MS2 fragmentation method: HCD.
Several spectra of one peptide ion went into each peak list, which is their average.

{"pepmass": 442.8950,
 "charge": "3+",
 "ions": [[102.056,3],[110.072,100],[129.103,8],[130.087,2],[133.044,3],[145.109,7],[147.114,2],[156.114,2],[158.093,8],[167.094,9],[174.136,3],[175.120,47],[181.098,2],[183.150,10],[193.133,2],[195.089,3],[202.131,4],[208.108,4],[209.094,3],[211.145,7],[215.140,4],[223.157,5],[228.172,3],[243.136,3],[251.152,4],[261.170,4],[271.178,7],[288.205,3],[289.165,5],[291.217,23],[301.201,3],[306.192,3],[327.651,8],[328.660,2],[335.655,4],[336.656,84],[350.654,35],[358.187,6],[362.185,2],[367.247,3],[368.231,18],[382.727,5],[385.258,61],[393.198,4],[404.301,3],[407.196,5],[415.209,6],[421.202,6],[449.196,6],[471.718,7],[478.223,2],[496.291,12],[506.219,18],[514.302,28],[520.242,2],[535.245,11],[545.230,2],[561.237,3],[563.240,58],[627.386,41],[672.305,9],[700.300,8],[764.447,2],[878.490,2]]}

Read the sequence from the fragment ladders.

The neutral mass is 1325.663 Da for the 3+ precursor at m/z 442.8950.

y series, read from the C-terminus, beginning at water plus a proton (19.018):
y1 175.120: +156.102 = R
y2 288.205: +113.085 = L/I
y3 385.258: +97.053 = P
y4 514.302: +129.044 = E
y5 627.386: +113.084 = L/I
y6 764.447: +137.061 = H
y? 878.490: +114.043 = maybe N, or G + G
Whole peptide (MH+) minus the last y ion: 448.18 = an open gap

Start at 1.007 (a proton) and follow the b series from the N-terminus:
b1 202.131: +201.124 = G with the terminal +144.10
b2 289.165: +87.034 = S
b? 449.196: +160.031 = a gap that may be C + G (this step gives no order)
b? 506.219: +57.023 = G
b? 563.240: +57.021 = G
b? 700.300: +137.060 = H

Putting the steps together: (itraq4)-GS[160.031 Da]GGHLEPLR. This is not a full sequence. L = Leu or Ile.

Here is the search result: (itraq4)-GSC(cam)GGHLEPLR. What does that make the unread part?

160.031 = C(cam) (calculated 160.031)
Peptide mass: 1325.663 Da (calculated).

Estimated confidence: 99%
Peak identities:
102.056 → imm(E)
110.072 → imm(H)
133.044 → imm(C(cam))
145.109 → intact tag
158.093 → y1-NH3
167.094 → int(GH-CO)
174.136 → a1
175.120 → y1
183.150 → int(PL-CO)
193.133 → y3(2+)
195.089 → int(GH)
202.131 → b1
211.145 → int(PL)
215.140 → int(LE-CO)
223.157 → int(HL-CO)
243.136 → int(LE)
251.152 → int(HL)
261.170 → a2
271.178 → y2-NH3
288.205 → y2
289.165 → b2
350.654 → b6(2+)
367.247 → y3-H2O
368.231 → y3-NH3
382.727 → y6(2+)
385.258 → y3
407.196 → b7(2+)
421.202 → a3
449.196 → b3
471.718 → b8(2+)
478.223 → a4
496.291 → y4-H2O
506.219 → b4
514.302 → y4
520.242 → b9(2+)
535.245 → a5
545.230 → b5-H2O
563.240 → b5
627.386 → y5
672.305 → a6
700.300 → b6
764.447 → y6
878.490 → y8